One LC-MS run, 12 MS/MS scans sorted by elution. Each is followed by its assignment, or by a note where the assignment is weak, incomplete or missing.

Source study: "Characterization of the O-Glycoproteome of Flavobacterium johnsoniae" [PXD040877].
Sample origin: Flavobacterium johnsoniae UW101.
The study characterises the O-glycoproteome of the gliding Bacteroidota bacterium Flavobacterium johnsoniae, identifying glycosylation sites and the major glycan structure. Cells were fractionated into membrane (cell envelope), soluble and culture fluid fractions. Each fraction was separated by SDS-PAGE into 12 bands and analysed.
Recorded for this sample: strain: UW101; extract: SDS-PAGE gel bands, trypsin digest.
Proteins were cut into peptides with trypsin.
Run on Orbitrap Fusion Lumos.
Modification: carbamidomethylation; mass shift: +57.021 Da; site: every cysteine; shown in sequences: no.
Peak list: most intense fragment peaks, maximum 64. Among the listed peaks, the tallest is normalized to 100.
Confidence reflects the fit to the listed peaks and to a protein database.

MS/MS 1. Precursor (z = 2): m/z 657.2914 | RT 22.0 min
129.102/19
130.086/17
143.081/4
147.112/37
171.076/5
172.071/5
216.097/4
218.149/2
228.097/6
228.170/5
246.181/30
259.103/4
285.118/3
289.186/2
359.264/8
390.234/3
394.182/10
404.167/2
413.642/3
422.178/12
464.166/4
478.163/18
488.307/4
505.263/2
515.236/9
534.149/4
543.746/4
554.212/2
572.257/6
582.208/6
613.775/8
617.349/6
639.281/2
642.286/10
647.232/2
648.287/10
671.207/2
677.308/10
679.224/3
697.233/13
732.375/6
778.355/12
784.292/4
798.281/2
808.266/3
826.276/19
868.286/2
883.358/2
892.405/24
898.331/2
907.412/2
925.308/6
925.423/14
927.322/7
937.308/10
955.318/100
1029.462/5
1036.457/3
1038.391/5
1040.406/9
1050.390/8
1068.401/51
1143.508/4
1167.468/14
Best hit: [+26.0157]-SGGGHCDEEIVK
Confidence in the match: leaning
Observed mass: 1312.568 Da
Ions assigned:
mz,ion
129.102,y1-H2O
130.086,y1-NH3
143.081,a2
147.112,y1
171.076,b2
172.071,int. GGG
228.097,b3
228.170,y2-H2O
246.181,y2
285.118,b4
359.264,y3
394.182,a5
404.167,b5-H2O
413.642,b8^2
422.178,b5
478.163,b9^2
488.307,y4
515.236,y8^2
534.149,int. CDEE
543.746,y9^2
554.212,a6
572.257,y10^2
582.208,b6
617.349,y5
648.287,parent-H2O^2
679.224,b7-H2O
697.233,b7
732.375,y6
798.281,a8
808.266,b8-H2O
826.276,b8
892.405,y7
927.322,a9
937.308,b9-H2O
955.318,b9
1029.462,y8
1040.406,a10
1050.390,b10-H2O
1068.401,b10
1143.508,y10
1167.468,b11

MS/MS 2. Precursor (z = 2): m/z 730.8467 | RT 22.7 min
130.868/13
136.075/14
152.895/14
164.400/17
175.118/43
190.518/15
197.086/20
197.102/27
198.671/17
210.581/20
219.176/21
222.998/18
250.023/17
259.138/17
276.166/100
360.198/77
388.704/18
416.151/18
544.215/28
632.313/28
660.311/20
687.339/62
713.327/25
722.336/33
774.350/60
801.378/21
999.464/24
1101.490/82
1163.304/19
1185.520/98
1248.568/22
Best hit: GREW[+31.9898]VNPQGETR
Confidence in the match: tentative
Observed mass: 1459.679 Da
Ions assigned:
mz,ion
175.118,y1
197.102,b2-NH3
259.138,y2-NH3
276.166,y2
544.215,b4-NH3
632.313,a5
660.311,b5
687.339,y6
722.336,parent-NH3^2
774.350,b6
801.378,y7
999.464,b8
1101.490,y9-NH3
1185.520,b10

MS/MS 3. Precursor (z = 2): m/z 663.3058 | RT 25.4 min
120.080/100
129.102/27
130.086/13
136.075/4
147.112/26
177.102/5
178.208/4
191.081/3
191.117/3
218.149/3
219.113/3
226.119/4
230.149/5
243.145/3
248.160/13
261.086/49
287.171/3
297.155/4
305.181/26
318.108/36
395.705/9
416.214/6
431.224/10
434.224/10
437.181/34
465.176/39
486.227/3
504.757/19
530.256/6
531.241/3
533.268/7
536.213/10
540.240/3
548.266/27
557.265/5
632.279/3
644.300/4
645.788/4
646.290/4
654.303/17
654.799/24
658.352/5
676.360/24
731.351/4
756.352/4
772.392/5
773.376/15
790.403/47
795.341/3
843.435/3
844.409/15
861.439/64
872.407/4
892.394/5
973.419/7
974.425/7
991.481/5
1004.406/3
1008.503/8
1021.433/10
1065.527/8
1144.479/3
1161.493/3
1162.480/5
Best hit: YN[-17.0265]GFANKNEGTK
Confidence in the match: leaning
Observed mass: 1324.597 Da
Ions assigned:
mz,ion
120.080,F immonium
129.102,y1-H2O
130.086,y1-NH3
136.075,Y immonium
147.112,y1
191.117,int. FA-CO
219.113,int. FA
230.149,y2-H2O
243.145,int. NK
248.160,y2
261.086,b2
287.171,y3-H2O
305.181,y3
318.108,b3
395.705,y7^2
416.214,y4-H2O
431.224,y8^2
434.224,y4
437.181,a4
465.176,b4
486.227,int. NKNE
504.757,y9^2
530.256,y5-H2O
531.241,y5-NH3
533.268,y10^2
536.213,b5
548.266,y5
654.303,parent-H2O^2
654.799,parent-NH3^2
658.352,y6-H2O
676.360,y6
772.392,y7-H2O
773.376,y7-NH3
790.403,y7
843.435,y8-H2O
844.409,y8-NH3
861.439,y8
892.394,b8
991.481,y9-NH3
1004.406,b9-NH3
1008.503,y9
1021.433,b9
1065.527,y10
1161.493,b11-H2O
1162.480,b11-NH3

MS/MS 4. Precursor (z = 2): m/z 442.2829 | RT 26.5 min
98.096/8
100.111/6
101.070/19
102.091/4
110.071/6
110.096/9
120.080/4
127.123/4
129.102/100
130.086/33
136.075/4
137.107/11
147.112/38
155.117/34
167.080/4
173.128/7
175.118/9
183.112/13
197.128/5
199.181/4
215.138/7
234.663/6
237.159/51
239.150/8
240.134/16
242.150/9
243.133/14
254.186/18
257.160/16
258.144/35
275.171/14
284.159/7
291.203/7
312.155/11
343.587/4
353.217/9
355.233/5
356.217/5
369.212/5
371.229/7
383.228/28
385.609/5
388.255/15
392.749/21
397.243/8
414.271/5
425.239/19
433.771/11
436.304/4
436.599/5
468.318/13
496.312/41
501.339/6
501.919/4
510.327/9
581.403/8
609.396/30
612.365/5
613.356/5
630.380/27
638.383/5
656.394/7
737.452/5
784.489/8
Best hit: unknown
Observed mass: 882.551 Da

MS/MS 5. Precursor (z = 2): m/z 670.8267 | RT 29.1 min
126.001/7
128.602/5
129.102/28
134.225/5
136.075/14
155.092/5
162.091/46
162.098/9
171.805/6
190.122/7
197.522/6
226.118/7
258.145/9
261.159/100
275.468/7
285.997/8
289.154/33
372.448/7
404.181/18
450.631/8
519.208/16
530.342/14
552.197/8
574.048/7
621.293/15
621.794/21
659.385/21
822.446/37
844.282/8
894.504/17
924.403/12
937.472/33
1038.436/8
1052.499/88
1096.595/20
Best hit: [+26.0157]-VYDDYEVQRK
Confidence in the match: doubtful
Observed mass: 1339.639 Da
Ions assigned:
mz,ion
129.102,y1-H2O
136.075,Y immonium
261.159,a2
289.154,b2
404.181,b3
519.208,b4
530.342,y4
659.385,y5
822.446,y6
937.472,y7
1038.436,b8
1052.499,y8

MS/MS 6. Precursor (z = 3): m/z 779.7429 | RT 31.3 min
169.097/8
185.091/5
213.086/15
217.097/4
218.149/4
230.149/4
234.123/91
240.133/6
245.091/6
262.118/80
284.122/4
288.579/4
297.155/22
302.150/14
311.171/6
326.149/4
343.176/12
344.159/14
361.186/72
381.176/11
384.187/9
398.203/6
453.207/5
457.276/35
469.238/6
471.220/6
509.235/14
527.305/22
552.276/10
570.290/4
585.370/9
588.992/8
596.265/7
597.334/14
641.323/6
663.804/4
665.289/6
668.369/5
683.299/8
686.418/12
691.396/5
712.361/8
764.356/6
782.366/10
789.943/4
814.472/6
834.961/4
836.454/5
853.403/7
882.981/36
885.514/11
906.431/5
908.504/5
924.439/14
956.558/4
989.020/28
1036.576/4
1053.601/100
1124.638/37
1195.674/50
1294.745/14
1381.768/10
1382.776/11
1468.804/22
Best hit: NFVPDPAQSSVAAPAAQTKPAAAK
Confidence in the match: confident
Share of listed intensity explained: 84%
From protein: Peptidyl-prolyl cis-trans isomerase (gldI, A5FHC1)
Position in protein: 178-201
Observed mass: 2336.207 Da
Ions assigned:
mz,ion
169.097,int. PA
185.091,int. PD-CO
213.086,int. PD
218.149,y2
230.149,int. TK
234.123,a2
240.133,int. AAP
245.091,b2-NH3
262.118,b2
284.122,int. DPA
297.155,int. PAQ
311.171,int. AAPA
343.176,b3-H2O
344.159,b3-NH3
361.186,b3
381.176,int. PDPA
384.187,int. PAQS
457.276,y5
469.238,int. PAAQT
471.220,int. PAQSS
509.235,int. PDPAQ
527.305,y11^2
570.290,int. PAQSSV
585.370,y6
596.265,int. PDPAQS
597.334,int. PAAQTK
686.418,y7
691.396,y15^2
814.472,y8
882.981,y19^2
885.514,y9
989.020,y21^2
1036.576,y11-NH3
1053.601,y11
1124.638,y12
1195.674,y13
1294.745,y14
1381.768,y15
1382.776,y15+i
1468.804,y16

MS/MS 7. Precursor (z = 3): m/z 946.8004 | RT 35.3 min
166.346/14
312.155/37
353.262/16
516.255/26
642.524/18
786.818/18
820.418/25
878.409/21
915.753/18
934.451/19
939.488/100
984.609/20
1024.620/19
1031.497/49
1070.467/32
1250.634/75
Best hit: VVIRPDSGDPVDIICGNPN[+0.9840]GKTEQEK
Confidence in the match: tentative
Observed mass: 2837.379 Da
Ions assigned:
mz,ion
312.155,int. DPV
516.255,y9^2
934.451,y8
939.488,b9
1031.497,y9
1250.634,b12

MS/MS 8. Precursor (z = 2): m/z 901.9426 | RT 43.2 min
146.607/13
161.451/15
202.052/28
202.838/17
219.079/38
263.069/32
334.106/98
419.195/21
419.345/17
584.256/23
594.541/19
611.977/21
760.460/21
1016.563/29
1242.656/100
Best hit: AM[+15.9949]DINPEDIESVNVLK
Confidence in the match: fairly confident
Share of listed intensity explained: 65%
From protein: SusC-like TonB-dependent receptor (Fjoh_0403, A5FMY7)
Position in protein: 214-229
Observed mass: 1801.871 Da
Specificity: one end was not made by the enzyme
Ions assigned:
mz,ion
219.079,b2
263.069,int. M[+15.9949]D
334.106,b3
584.256,int. PEDIE
1016.563,y9
1242.656,y11

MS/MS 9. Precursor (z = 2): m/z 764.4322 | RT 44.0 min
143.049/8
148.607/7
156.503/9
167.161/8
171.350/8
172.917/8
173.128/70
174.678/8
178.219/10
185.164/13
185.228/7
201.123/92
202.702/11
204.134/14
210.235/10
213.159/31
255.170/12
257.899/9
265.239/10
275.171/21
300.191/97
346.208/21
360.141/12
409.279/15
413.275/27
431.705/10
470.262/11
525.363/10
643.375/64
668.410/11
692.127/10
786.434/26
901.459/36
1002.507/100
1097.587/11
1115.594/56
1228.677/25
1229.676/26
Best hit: TVVLLTDE[+14.0157]PSLAAGK
Confidence in the match: fairly confident
Share of listed intensity explained: 79%
From protein: Cytochrome c, class I (Fjoh_2538, A5FGW1)
Position in protein: 186-200
Observed mass: 1526.850 Da
Ions assigned:
mz,ion
173.128,a2
185.164,int. VL-CO
201.123,b2
204.134,y2
213.159,int. VL
275.171,y3
300.191,b3
346.208,y4
360.141,int. TDE[+14.0157]
413.275,b4
643.375,y7
786.434,y8
901.459,y9
1002.507,y10
1097.587,y11-H2O
1115.594,y11
1228.677,y12
1229.676,y12+i

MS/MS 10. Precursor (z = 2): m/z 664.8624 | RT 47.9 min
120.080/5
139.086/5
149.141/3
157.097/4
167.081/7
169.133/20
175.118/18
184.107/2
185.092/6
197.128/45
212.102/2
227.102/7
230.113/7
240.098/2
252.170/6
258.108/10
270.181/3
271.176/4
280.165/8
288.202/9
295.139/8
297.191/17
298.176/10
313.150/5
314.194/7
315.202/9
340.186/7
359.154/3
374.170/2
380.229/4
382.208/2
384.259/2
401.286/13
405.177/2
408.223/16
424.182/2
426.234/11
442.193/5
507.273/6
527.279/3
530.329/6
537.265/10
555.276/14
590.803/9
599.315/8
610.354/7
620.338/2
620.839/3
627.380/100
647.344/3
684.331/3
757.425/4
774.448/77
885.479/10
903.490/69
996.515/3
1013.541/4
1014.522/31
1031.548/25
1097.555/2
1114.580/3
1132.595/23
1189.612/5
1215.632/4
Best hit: [+26.0157]-LGTQEFPEILR
Confidence in the match: fairly confident
Share of listed intensity explained: 84%
From protein: SusC-like TonB-dependent receptor (Fjoh_0736, A5FLZ8)
Position in protein: 139-149
Observed mass: 1327.710 Da
Ions assigned:
mz,ion
120.080,F immonium
169.133,a2
175.118,y1
197.128,b2
212.102,int. TQ-H2O
227.102,int. PE
230.113,int. TQ
240.098,int. QE-H2O
258.108,int. QE
270.181,a3
271.176,y2-NH3
280.165,b3-H2O
288.202,y2
298.176,b3
314.194,y5^2
340.186,int. PEI
359.154,int. TQE
374.170,int. EFP
384.259,y3-NH3
401.286,y3
405.177,int. QEF
408.223,b4-H2O
426.234,b4
507.273,y8-H2O^2
527.279,a5
530.329,y4
537.265,b5-H2O
555.276,b5
610.354,y5-NH3
627.380,y5
684.331,b6-H2O
757.425,y6-NH3
774.448,y6
885.479,y7-H2O
903.490,y7
1013.541,y8-H2O
1014.522,y8-NH3
1031.548,y8
1114.580,y9-H2O
1132.595,y9
1189.612,y10

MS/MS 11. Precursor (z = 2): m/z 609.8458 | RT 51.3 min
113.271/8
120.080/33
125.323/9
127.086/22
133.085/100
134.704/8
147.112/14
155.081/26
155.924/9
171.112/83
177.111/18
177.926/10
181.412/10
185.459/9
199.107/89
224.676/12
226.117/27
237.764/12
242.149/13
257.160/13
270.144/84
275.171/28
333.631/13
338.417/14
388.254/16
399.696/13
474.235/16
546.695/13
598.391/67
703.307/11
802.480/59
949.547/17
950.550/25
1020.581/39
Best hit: [+26.0157]-TAAFGFPLIQK
Confidence in the match: fairly confident
Share of listed intensity explained: 61%
From protein: RNA helicase (Fjoh_2402, A5FH88)
Position in protein: 54-64
Observed mass: 1217.677 Da
Ions assigned:
mz,ion
120.080,F immonium
147.112,y1
171.112,a2
199.107,b2
242.149,a3
257.160,y2-H2O
270.144,b3
275.171,y2
388.254,y3
474.235,b5
598.391,y5
802.480,y7
949.547,y8
1020.581,y9

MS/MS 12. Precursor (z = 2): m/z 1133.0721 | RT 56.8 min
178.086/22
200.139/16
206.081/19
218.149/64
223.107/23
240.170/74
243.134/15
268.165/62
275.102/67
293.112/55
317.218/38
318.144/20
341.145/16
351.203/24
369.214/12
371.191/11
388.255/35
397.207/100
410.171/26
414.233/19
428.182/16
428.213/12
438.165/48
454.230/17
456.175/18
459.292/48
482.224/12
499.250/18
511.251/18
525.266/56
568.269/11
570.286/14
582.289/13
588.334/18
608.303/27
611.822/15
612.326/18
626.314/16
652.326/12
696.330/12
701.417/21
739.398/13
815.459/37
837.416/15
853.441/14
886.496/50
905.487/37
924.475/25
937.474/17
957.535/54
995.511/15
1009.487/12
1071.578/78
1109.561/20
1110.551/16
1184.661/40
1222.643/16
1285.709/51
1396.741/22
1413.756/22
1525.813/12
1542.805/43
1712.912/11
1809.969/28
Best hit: [+42.0106]-YSYPGIEQTLNAANLEAAVAK
Confidence in the match: fairly confident
Share of listed intensity explained: 69%
From protein: RagB/SusD domain protein (Fjoh_0404, A5FMX2)
Position in protein: 453-473
Observed mass: 2264.130 Da
Ions assigned:
mz,ion
178.086,a1
200.139,y2-H2O
206.081,b1
218.149,y2
243.134,int. IE
268.165,int. PGI
275.102,b2-H2O
293.112,b2
317.218,y3
318.144,int. YPG
371.191,int. IEQ
388.255,y4
397.207,int. PGIE
428.182,a3
428.213,int. GIEQ
438.165,b3-H2O
456.175,b3
459.292,y5
525.266,int. PGIEQ
588.334,y6
626.314,int. PGIEQT
701.417,y7
815.459,y8
886.496,y9
905.487,y18^2
957.535,y10
1071.578,y11
1184.661,y12
1285.709,y13
1396.741,y14-NH3
1413.756,y14
1542.805,y15
1712.912,y17
1809.969,y18